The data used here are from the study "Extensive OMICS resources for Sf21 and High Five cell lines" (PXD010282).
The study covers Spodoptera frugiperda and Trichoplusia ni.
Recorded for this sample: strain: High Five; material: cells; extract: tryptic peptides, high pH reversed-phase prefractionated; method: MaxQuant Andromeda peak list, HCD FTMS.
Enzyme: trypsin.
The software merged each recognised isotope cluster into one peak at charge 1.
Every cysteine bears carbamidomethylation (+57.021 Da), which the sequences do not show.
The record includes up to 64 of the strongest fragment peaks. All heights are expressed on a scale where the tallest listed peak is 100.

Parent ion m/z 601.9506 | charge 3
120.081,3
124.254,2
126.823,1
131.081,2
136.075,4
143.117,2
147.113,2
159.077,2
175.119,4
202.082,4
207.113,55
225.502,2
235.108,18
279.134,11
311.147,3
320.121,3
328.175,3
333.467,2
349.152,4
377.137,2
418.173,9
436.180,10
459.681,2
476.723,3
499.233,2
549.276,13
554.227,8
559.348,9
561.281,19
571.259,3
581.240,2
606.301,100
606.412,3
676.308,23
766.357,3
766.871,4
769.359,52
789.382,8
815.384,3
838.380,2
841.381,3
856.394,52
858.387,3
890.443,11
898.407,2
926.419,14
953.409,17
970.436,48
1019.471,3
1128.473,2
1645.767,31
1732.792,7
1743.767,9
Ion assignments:
* 175.119 = y1 +R
* 561.281 = y4 +AWE
* 676.308 = y5 +D
* 789.382 = y6 +I
* 890.443 = y7 +T
* 1019.471 = y8 +E
* 766.357 = y12++
* 1645.767 = y13 +N
* 1732.792 = y14 +S
* 159.077 = b2 +AS
* 858.387 = y14-NH3++
* 499.233 = b9-H2O++
* 131.081 = a2
Rank 1: ASNNNRQETIDAWER
Chance of being right: 0.99
Alternative assignments: none close
Chemical formula: C73H114N26O28 | Calculated mass: 1802.8296 Da | Backbone bonds with an ion: 9 of 14 | From protein: Uncharacterized protein LOC113500451 (LOC113500712, A0A7E5WB32) | Species: Trichoplusia ni